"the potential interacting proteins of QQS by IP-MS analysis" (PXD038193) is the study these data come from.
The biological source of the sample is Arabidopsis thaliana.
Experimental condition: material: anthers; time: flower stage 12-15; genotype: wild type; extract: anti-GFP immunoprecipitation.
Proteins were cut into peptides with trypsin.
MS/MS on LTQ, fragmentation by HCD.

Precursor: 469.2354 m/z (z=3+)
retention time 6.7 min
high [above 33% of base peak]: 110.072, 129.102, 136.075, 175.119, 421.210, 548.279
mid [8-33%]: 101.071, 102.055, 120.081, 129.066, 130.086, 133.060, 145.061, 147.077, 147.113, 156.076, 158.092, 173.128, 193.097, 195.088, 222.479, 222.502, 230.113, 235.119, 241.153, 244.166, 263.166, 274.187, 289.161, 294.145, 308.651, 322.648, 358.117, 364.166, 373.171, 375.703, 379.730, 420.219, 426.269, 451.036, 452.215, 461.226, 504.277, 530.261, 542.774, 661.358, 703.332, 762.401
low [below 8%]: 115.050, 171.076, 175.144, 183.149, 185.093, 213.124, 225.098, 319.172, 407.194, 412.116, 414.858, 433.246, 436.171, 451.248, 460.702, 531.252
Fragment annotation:
y1 +R: 175.12
y3 +GS: 319.17
y4 +T: 420.22
y5 +Q: 548.28
y6 +I: 661.36
y7 +T: 762.40
y10++ +HGQ: 542.77
b2 +HP: 235.12
b6++: 322.65
b7++ +T: 373.17
y1-NH3: 158.09
y5-H2O: 530.26
y5-NH3: 531.25
b7-H2O++: 364.17
immonium Q: 101.07
immonium H: 110.07
ID: HPSHGQTIQTGSR
Confidence: high
Calculated mass: 1404.6858 Da; Mass error: -1.0 ppm; Share of listed intensity explained: 36%; Bond coverage: 8 of 12; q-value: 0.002; Species: Homo sapiens; Measured neutral mass: 1404.684 Da